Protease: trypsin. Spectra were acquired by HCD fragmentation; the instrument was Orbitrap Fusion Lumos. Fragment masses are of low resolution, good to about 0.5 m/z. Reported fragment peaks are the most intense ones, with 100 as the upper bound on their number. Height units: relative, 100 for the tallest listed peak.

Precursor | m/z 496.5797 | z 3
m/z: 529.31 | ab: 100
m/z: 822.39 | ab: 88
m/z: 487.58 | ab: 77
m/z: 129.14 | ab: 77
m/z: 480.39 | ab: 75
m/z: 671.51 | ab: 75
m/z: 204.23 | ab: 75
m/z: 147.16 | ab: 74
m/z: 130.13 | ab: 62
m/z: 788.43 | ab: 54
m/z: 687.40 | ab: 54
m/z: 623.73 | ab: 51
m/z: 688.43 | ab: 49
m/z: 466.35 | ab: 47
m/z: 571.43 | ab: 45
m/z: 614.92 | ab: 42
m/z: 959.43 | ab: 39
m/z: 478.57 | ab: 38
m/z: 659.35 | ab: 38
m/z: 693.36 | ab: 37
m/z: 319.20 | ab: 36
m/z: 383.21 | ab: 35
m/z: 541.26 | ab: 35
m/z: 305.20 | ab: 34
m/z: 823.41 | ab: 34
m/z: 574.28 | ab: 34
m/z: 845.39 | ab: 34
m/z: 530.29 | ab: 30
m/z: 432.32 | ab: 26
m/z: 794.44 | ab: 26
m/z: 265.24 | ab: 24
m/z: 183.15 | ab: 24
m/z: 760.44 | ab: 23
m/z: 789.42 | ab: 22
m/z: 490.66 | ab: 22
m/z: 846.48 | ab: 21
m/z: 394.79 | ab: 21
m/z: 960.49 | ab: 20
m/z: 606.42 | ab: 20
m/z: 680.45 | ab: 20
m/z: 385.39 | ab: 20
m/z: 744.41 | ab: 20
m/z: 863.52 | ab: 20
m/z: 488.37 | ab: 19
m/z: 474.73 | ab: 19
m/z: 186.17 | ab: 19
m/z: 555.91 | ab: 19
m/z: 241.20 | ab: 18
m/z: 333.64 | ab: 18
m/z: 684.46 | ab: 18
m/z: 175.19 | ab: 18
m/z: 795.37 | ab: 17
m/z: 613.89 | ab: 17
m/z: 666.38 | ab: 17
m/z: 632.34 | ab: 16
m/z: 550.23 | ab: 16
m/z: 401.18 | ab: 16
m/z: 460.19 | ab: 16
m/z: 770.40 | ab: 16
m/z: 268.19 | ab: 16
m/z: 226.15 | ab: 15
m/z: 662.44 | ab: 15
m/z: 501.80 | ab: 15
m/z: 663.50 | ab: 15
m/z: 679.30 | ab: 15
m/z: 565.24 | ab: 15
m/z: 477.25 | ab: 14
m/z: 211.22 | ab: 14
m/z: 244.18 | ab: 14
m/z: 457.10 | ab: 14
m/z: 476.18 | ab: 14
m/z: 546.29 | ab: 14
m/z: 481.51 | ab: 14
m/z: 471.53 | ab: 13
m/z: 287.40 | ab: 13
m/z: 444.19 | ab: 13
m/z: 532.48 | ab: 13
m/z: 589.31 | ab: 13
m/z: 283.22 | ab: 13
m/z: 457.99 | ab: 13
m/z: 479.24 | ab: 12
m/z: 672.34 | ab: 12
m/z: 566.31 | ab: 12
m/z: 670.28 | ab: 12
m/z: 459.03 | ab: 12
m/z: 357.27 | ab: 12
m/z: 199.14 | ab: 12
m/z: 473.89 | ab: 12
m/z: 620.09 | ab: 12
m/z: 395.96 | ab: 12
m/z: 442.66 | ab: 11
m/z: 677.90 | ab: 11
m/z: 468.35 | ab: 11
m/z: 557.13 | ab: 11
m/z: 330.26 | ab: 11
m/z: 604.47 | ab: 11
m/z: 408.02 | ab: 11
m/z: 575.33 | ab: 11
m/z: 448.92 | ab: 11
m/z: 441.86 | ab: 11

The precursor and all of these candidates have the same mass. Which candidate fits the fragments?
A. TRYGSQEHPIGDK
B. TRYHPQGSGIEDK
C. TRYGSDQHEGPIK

The answer is A, TRYGSQEHPIGDK. A count of matched b and y ions gives 19 for A, 6 for B and 13 for C.

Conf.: very high, 99%
Identified fragments:
- y(5), 529.31
- b(7), 822.39
- y(1)-H2O, 129.14
- b(8)++, 480.39
- b(12)++, 671.51
- y(1), 147.16
- b(8), 959.43
- b(6), 693.36
- y(3), 319.20
- b(7) isotope, 823.41
- y(5) isotope, 530.29
- y(4), 432.32
- b(8) isotope, 960.49
- b(2)-NH3, 241.20
- y(6)++, 333.64
- b(11)++, 613.89
- y(6), 666.38
- b(5), 565.24
- b(3)++, 211.22
- y(2)-H2O, 244.18
- b(5)++, 283.22